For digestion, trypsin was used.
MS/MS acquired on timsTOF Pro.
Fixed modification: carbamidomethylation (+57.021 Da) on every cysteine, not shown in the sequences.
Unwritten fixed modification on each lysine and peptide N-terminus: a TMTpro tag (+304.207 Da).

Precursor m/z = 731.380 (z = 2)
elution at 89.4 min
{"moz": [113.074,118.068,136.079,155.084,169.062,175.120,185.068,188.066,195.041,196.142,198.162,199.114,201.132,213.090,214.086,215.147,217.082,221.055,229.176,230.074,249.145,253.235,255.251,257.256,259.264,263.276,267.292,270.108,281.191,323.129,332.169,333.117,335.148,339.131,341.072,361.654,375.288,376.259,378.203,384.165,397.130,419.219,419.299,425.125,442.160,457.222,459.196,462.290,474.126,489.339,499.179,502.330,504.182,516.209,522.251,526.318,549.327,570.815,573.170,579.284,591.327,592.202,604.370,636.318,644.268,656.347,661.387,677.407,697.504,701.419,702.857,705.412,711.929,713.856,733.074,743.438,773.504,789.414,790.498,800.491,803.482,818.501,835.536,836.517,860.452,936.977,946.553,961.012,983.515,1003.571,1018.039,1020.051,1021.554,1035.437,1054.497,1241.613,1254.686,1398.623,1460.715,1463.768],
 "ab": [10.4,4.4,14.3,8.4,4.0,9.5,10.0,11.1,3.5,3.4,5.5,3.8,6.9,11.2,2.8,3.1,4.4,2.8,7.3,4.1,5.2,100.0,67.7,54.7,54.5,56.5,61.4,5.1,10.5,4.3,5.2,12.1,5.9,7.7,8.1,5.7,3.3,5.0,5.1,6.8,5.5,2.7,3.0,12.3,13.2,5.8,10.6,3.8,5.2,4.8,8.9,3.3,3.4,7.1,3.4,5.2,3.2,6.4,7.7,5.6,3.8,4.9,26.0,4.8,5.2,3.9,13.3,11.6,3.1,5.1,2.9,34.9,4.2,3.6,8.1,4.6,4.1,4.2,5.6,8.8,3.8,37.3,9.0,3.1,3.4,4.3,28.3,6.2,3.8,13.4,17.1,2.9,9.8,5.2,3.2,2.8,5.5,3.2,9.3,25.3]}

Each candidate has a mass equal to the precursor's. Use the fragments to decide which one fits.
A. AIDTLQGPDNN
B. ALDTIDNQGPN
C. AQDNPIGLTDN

Answer: A, AIDTLQGPDNN.

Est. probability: 99%
Labelled peaks: 230.074 (y2-NH3) | 376.259 (b1) | 442.160 (y4-NH3) | 489.339 (b2) | 499.179 (y5-NH3) | 516.209 (y5) | 604.370 (b3) | 644.268 (y6) | 705.412 (b4) | 800.491 (b5-H2O) | 818.501 (b5) | 946.553 (b6) | 1003.571 (b7)